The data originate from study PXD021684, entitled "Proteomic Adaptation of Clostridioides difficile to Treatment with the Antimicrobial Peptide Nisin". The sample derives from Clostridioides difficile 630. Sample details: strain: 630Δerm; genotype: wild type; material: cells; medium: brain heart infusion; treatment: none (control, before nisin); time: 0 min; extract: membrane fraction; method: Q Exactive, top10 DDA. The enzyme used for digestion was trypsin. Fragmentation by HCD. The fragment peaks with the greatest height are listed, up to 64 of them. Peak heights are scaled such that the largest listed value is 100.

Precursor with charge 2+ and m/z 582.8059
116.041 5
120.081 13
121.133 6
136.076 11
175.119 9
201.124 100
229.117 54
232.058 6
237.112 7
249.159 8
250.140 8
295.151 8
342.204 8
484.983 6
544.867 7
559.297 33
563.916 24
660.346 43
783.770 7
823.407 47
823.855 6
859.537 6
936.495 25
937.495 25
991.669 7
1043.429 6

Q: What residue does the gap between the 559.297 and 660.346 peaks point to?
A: gap=101.049; residue=threonine (T); residue mass=101.048

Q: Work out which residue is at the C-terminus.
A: Arginine, i.e. R.

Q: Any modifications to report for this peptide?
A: No, none.

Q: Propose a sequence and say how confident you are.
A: DILYTPTWR
Posterior probability: 0.99

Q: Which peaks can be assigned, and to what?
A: a2 (201.124); b2 (229.117); y6 (823.407); y5 (660.346); y4 (559.297); y7 isotope (937.495); y7 (936.495); Imm-Y (136.076); y1 (175.119); b3 (342.204)

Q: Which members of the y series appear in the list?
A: y1, y4, y5, y6 and y7.

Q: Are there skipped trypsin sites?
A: None.

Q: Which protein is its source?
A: Glycerophosphotransferase (CD630_27750, Q183L4), residues 207 to 215.